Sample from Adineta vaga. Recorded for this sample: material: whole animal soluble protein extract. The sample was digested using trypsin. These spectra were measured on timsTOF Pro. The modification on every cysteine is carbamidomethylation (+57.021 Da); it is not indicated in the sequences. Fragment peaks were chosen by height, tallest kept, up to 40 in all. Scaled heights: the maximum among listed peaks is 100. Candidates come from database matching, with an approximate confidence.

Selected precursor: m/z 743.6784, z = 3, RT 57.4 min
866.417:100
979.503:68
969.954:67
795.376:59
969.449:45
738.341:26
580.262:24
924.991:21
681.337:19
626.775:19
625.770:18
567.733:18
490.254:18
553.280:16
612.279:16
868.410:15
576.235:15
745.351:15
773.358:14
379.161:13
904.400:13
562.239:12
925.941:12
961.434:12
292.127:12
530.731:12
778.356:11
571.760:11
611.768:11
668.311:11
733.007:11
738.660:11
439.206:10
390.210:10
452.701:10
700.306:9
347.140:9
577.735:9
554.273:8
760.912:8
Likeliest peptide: YQSGSHLMSCVLANQYGWK - 99%
Modified residues: only the fixed ones
Formula: C98H145N27O29S2
Intensity explained: 65%
Backbone bonds with an ion: 11 of 18
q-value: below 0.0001
Stretches of unproven order: Y1-Q2, G4-L7, S9-C10, G17-K19
Peak assignments:
y3: 390.210
y4: 553.280
y5: 681.337
y6: 795.376
y7: 866.417
y8: 979.503
y8^2: 490.254
y16^2: 925.941
y17^2: 969.449
b2: 292.127
b3: 379.161
b7: 773.358
b8: 904.400
b8^2: 452.701
b10^2: 576.235
b11^2: 625.770
y6-NH3: 778.356
int. SCV: 347.140
y17^2 13C: 969.954